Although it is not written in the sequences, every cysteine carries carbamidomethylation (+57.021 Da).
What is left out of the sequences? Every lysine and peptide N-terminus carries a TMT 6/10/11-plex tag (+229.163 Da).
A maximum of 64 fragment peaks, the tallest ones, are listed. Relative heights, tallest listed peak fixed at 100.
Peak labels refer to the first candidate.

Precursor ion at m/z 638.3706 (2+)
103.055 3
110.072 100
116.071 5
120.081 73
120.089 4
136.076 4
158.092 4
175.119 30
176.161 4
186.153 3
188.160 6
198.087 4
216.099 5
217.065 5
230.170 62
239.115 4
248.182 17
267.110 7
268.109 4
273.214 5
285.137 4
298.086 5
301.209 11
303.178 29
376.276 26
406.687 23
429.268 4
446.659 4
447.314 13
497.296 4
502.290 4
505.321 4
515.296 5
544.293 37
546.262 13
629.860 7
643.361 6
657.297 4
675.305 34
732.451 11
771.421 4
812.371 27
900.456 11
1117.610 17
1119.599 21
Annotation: y1 = 376.276; y2 = 505.321; y4 = 732.451; b1 = 301.209; b2 = 429.268; b3 = 544.293; b4 = 643.361; b5 = 771.421; b6 = 900.456; a1 = 273.214; parent-NH3 2+ = 629.860; intact tag = 230.170
Peptide call: AQDVQEK [99%]
Molecular formula: C49[13C]8H96N12[15N]2O18
Mass error: +2.4 ppm
Explained intensity: 28%
Cleavages seen: 6 of 6
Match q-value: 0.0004
Organism: Felis catus
Precursor neutral mass: 1274.727 Da
Stretches of unproven order: none

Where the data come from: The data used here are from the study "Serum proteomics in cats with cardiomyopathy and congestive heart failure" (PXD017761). organism=Felis catus. The study looks for serum protein biomarkers of feline primary cardiomyopathy with congestive heart failure. Serum from cats with cardiomyopathy and congestive heart failure, cats with asymptomatic cardiomyopathy and healthy cats was compared by TMT-based quantitative proteomics. Each run is a TMT sixplex pool of five samples plus a pooled internal standard. Sample conditions: material: serum. Digestion: trypsin. Instrument = Q Exactive.